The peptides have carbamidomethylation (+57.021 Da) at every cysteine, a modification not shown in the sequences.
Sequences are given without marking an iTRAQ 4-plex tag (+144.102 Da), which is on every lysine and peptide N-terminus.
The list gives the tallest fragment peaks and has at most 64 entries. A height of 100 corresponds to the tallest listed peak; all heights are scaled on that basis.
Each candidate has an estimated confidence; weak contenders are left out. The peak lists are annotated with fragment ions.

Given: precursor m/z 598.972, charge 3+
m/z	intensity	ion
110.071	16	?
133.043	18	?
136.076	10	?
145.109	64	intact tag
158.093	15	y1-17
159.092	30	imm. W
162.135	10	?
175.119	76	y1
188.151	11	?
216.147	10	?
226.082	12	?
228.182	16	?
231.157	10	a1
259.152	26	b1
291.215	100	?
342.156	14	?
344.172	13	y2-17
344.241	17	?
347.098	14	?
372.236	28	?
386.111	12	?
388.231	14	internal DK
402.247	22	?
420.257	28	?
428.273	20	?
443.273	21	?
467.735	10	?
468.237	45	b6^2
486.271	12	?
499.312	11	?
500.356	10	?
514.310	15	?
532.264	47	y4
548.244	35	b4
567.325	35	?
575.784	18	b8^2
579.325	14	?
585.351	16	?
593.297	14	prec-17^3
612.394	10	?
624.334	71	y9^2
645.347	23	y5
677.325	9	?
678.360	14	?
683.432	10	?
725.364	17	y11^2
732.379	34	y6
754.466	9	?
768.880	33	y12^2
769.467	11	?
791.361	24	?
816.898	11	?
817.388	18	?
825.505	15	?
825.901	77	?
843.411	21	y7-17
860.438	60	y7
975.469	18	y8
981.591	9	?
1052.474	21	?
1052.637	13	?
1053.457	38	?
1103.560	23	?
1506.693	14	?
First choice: NSSDKDQSLGNWR (high)
Modified residues: only the fixed ones
Chemical formula: C69[13C]6H119N23[15N]2O26
Calculated monoisotopic mass: 1793.8900 Da
Matched intensity: 45%
Bond coverage: 9 of 12
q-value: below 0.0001
From protein: Lamin-B2 (Lmnb2, P21619)
Protein positions: 466-478
Residues the ladder does not order: S3-D4, G10-W12

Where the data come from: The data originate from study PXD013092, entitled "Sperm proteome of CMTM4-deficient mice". The biological source of the sample is Mus musculus. Conditions of this sample: material: sperm; itraq mix: Cmtm4 knockout and wild type. Proteins were proteolysed with trypsin. Mass spectrometer used: Q Exactive.